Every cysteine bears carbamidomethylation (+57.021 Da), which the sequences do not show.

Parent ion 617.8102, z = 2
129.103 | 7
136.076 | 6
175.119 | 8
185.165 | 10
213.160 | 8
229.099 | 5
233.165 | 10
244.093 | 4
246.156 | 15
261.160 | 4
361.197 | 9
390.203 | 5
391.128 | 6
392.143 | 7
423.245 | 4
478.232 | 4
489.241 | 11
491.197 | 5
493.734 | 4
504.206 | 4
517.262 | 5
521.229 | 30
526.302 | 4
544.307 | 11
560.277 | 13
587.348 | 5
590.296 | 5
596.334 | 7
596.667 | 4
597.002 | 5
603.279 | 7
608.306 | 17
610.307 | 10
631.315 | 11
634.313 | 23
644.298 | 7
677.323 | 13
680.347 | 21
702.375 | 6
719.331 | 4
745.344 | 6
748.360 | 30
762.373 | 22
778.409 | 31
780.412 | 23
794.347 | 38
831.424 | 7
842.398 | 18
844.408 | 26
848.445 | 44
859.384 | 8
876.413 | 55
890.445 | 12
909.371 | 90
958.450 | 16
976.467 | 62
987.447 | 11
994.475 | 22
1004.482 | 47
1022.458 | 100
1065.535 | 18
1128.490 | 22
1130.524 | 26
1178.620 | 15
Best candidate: VIIDM(diox)AAAGDAR
Certainty: good, 90%
Other candidates: -
Calculated monoisotopic mass: 1233.6023 Da; Precursor mass error: +2.8 ppm; Intensity explained: 28%; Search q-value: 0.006; Protein: Probable acetate kinase (PPAR00522_LOCUS19293, A0A7S0VF08); Position in protein: 295-306; Order taken from the database: V1-I2, A8-D10
Labelled peaks:
  1022.458 y10
  909.371 y9
  794.347 y8
  246.156 y2
  560.277 y6
  489.241 y5
  631.315 y7
  185.165 a2
  175.119 y1
  213.160 b2
  244.093 AGD internal

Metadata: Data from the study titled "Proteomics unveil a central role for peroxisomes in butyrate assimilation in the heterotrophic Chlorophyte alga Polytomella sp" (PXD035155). Sample organism: Polytomella sp. SAG 198.80. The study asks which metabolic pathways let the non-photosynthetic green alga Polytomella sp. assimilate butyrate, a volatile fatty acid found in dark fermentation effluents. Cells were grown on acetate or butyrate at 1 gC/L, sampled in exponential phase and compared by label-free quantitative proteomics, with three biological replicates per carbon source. Sample details: strain: SAG 198.80; material: cells; medium: HAP medium with acetate (1 gC/L); time: exponential growth phase. Digestion of the proteins employed trypsin. Instrument used: Q Exactive HF.